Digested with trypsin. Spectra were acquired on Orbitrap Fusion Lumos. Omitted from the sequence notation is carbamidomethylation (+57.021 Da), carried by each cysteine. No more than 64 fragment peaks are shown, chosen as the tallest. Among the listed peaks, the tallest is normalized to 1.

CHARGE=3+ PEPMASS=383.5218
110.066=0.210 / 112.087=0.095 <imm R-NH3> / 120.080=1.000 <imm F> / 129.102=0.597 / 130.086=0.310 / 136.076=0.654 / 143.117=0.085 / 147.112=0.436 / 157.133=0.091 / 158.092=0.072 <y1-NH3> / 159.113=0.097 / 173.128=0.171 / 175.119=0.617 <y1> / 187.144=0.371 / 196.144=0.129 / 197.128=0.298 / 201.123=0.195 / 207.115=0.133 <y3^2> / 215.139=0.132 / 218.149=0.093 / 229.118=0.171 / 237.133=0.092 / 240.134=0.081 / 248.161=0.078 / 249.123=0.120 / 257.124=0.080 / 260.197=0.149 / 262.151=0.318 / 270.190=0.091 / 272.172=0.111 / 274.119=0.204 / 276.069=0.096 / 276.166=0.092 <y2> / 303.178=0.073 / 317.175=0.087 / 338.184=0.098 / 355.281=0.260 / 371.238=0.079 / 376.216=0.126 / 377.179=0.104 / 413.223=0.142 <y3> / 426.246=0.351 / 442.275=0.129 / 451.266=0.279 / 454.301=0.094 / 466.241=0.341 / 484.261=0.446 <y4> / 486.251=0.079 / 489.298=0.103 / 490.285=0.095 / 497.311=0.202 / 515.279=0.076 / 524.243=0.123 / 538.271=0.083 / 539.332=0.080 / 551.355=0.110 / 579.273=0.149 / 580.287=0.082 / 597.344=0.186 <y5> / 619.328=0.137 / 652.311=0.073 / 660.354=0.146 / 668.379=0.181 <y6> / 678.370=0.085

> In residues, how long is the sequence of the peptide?
A total of 10 residues.

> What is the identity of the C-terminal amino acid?
Arginine (R)

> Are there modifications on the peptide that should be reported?
Yes, list oxidation on M4.

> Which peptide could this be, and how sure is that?
EGFM(+15.99)ALAHTR
ID confidence: 0.99

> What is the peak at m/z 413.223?
The ion y3 accounts for m/z 413.223: the last 3 residues (HTR), charge 1+.

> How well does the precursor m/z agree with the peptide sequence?
The error is -0.7 ppm relative to the theoretical m/z of 383.5221.

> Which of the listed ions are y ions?
y1, y2, y3, y4, y5 and y6.

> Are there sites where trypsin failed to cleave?
None were missed.